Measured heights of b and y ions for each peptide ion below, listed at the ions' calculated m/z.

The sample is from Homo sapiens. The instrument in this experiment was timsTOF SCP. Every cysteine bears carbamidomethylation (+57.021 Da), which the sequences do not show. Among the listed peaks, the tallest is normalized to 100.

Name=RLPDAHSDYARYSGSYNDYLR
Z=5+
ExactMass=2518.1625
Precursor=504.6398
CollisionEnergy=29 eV
m/e|Height [%]|Ion
270.192|63|b2
288.203|89|y2
345.688|86|b6 2+
389.204|100|b7 2+
446.717|81|b8 2+
451.266|72|y3
482.272|92|b4
494.230|94|y8 2+
528.249|49|b9 2+
553.309|97|b5
566.293|83|y4
680.336|79|y5
690.368|60|b6
838.892|68|b15 2+
892.427|39|b8
1126.528|11|b10

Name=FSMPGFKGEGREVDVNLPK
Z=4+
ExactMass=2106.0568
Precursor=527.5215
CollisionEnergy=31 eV
m/e|Height [%]|Ion
244.166|72|y2
357.250|49|y3
366.148|89|b3
570.361|100|y5
794.428|48|y14 2+
795.386|57|b7
818.893|92|b15 2+
871.465|74|y16 2+

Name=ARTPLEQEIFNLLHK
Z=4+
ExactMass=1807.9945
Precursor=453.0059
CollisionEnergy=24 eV
m/e|Height [%]|Ion
284.172|50|y2
329.193|68|b3
397.256|73|y3
442.771|100|y7 2+
510.340|44|y4
539.330|71|b5
624.383|58|y5
668.373|73|b6
771.451|73|y6
884.535|54|y7

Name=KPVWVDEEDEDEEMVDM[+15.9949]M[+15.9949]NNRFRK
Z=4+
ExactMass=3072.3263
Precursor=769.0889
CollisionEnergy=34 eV
m/e|Height [%]|Ion
325.223|63|b3
511.303|49|b4
549.759|68|b9 2+
564.774|43|y8 2+
610.371|70|b5
614.280|72|b10 2+
622.287|61|y9 2+
671.821|47|y10 2+
725.398|33|b6
736.315|86|b12 2+
737.342|73|y11 2+
801.863|100|y12 2+
854.441|62|b7
866.356|48|b14 2+
866.384|63|y13 2+
983.483|40|b8
1110.454|14|y17 2+

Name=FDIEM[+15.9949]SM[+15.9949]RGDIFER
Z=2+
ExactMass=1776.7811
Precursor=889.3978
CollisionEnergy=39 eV
m/e|Height [%]|Ion
304.162|81|y2
451.230|60|y3
564.314|100|y4
679.341|52|y5
739.297|27|b6
886.332|27|b7
1039.499|8|y8
1126.531|85|y9